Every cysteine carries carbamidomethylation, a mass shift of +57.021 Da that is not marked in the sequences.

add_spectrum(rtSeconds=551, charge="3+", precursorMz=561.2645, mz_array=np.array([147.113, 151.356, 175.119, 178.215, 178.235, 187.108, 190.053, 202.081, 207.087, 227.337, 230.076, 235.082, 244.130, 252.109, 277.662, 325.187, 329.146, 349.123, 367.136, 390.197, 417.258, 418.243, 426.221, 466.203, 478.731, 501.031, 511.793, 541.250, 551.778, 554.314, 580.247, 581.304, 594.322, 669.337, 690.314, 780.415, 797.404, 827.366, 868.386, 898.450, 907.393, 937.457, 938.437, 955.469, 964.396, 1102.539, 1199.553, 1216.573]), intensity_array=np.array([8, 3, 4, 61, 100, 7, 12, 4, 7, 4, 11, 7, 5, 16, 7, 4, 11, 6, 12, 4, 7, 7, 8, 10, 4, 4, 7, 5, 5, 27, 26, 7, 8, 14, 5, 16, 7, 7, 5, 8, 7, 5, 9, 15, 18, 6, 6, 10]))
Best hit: HNDVNFGTQDHNRK
Probability: 99%
Chemical formula: C69H104N26O24; Error: -0.0 ppm; Bonds covered: 11 of 13; Observed mass: 1680.772 Da; Residues the ladder does not order: H1-N2, N12-R13
Fragment ions:
- 554.314: y4
- 580.247: b5
- 252.109: b2
- 955.469: y8
- 669.337: y5
- 367.136: b3
- 329.146: NDV internal
- 466.203: b4
- 1216.573: y10
- 938.437: y8-NH3
- 898.450: y7
- 147.113: y1
- 797.404: y6
- 417.258: y3
- 277.662: y4 2+
- 235.082: b2-NH3
- 1199.553: y10-NH3
- 349.123: b3-H2O
- 1102.539: y9
- 551.778: y9 2+
- 937.457: y8-H2O
- 390.197: y6-H2O 2+

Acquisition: The biological source of the sample is Arabidopsis thaliana. Recorded for this sample: strain: Col-0; method: IP-MS, 140 min gradient, Orbitrap. Protease for the digest: trypsin. The fragments were produced by HCD.